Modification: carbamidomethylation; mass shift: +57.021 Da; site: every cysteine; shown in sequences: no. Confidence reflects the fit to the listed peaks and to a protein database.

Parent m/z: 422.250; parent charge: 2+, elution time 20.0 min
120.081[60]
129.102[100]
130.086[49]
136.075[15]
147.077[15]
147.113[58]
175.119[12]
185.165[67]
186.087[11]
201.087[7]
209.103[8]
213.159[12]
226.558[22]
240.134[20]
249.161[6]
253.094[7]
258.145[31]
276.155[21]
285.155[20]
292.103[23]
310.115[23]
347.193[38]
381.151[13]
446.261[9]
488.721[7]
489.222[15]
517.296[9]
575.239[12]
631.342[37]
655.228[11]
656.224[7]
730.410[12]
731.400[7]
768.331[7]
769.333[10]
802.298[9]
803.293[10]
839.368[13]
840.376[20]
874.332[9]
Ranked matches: {"LVNAVAEK": 0.99}
Chemical formula: C37H66N10O12
Monoisotopic mass: 842.4862 Da
Matched intensity: 57%
Bond coverage: 7 of 7
Taxon: Fervidobacterium pennivorans
Order not fixed by the main ion series: none
Fragment ions: 129.102 -> y1-H2O, 130.086 -> y1-NH3, 147.113 -> y1, 185.165 -> a2, 186.087 -> internal NA, 201.087 -> internal AE, 213.159 -> b2, 258.145 -> y2-H2O, 276.155 -> y2, 285.155 -> internal VNA, 347.193 -> y3, 446.261 -> y4, 517.296 -> y5, 631.342 -> y6, 730.410 -> y7

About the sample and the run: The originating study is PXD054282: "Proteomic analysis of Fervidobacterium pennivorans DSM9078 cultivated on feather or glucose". Organism(s): Fervidobacterium pennivorans DSM 9078. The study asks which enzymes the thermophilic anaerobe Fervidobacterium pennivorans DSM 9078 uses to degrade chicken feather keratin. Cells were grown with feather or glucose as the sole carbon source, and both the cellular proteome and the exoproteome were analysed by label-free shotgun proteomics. Conditions of this sample: strain: DSM 9078; genome: CP003260. Proteolysis: trypsin. The measurements were made on Orbitrap Exploris 480.